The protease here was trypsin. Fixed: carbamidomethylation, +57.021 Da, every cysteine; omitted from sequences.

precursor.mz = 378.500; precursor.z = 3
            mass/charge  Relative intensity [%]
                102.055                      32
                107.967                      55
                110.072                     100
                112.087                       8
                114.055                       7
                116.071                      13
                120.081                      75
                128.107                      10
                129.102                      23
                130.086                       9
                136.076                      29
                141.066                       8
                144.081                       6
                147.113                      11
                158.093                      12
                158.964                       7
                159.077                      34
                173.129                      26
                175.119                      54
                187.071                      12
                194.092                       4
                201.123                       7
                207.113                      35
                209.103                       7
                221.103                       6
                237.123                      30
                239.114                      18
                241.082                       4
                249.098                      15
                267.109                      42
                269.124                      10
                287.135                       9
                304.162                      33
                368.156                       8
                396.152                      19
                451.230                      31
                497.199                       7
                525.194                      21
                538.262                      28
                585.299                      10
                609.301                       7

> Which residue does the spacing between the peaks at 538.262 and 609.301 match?
The gap is 71.039, which matches alanine (A), residue mass 71.037.

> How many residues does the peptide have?
Its length is 9 residues.

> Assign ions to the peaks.
102.06,E immonium
110.07,H immonium
112.09,R-NH3 immonium
120.08,F immonium
141.07,internal AS-H2O
158.09,y1-NH3+
159.08,internal AS
175.12,y1+
239.11,a2+
249.10,b2-H2O+
267.11,b2+
287.14,y2-NH3+
304.16,y2+
368.16,a3+
396.15,b3+
451.23,y3+
497.20,a4+
525.19,b4+
538.26,y4+
609.30,y5+

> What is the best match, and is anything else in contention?
HEEEASFER
Confidence: near certain

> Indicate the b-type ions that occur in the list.
b2, b3 and b4.

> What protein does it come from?
Alpha-2u globulin (Mup5, Q9JJI2), residues 18 to 26; it is shared, with other genes numbering 1.